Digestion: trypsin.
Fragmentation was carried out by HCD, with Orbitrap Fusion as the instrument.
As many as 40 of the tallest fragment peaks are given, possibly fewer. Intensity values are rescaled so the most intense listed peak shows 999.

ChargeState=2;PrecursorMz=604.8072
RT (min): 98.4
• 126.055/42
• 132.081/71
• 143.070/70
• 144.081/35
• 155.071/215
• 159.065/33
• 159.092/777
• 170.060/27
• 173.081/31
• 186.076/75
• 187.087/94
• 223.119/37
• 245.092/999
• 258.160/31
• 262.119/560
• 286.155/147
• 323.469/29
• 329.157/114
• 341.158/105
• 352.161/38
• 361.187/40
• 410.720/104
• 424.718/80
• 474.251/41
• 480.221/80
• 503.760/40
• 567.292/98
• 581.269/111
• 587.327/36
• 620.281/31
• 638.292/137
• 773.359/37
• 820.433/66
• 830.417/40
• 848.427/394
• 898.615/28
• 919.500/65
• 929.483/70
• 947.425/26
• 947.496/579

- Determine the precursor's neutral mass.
  The calculation (m/z − 1.00728) × 2 returns 1207.600 Da.

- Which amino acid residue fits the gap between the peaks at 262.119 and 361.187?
  The gap amounts to 99.068; the matching residue is valine (V) at residue mass 99.068.

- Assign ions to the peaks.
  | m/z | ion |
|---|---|
| 262.119 | y2 |
| 361.187 | y3 |
| 352.161 | b3 |
| 480.221 | b4 |
| 581.269 | b5 |
| 638.292 | b6 |
| 848.427 | b8 |
| 424.718 | b8 2+ |
| 947.496 | b9 |
| 474.251 | b9 2+ |
| 567.292 | b10 2+ |
| 620.281 | b6-H2O |
| 830.417 | b8-H2O |
| 929.483 | b9-H2O |
| 820.433 | a8 |
| 919.500 | a9 |
| 258.160 | int(VW-CO) |
| 286.155 | int(VW) |
| 159.092 | immonium W |

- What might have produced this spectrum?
  VDHQTGPIVWG (prob. 99%)

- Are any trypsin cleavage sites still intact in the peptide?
  The peptide contains none.

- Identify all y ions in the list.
  y2 and y3.

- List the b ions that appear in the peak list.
  b3, b4, b5, b6, b8, b9 and b10.